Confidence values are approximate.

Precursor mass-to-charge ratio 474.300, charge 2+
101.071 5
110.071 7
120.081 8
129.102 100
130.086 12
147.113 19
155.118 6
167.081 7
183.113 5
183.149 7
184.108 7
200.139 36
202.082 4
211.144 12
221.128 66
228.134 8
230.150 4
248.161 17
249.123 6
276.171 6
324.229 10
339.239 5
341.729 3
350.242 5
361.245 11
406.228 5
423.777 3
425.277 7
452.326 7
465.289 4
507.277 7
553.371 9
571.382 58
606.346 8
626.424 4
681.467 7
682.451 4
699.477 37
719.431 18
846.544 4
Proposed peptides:
  TFKPILTK (99%)
PTMs: none; Calculated mass: 946.5852 Da; Bond coverage: 6 of 7; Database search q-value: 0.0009; From protein: DNA replication licensing factor MCM6 (MCM6, P53091); Position in protein: 760-767; Species: Saccharomyces cerevisiae; Neutral mass: 946.585 Da
Annotated peaks: 129.10 (y1-H2O); 221.13 (a2); 571.38 (y5); 699.48 (y6); 147.11 (y1); 248.16 (y2); 211.14 (int. PI); 130.09 (y1-NH3); 361.25 (y3); 324.23 (int. PIL); 553.37 (y5-H2O); 120.08 (imm(F)); 183.15 (int. PI-CO); 452.33 (int. KPIL); 681.47 (y6-H2O); 425.28 (int. PILT); 249.12 (b2); 276.17 (int. FK); 350.24 (y6++); 339.24 (int. KPI); 846.54 (y7); 230.15 (y2-H2O); 682.45 (y6-NH3); 341.73 (y6-NH3++); 423.78 (y7++)

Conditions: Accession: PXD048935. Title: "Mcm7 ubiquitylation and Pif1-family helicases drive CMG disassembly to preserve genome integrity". The sample was obtained from Saccharomyces cerevisiae. Recorded for this sample: strain: W303 background; material: cell extract immunoprecipitate; time: mid S-phase; extract: IgG immunoprecipitation, gel lane cut into 40 slices. Digested with trypsin. Acquisition was done on Orbitrap Exploris 480.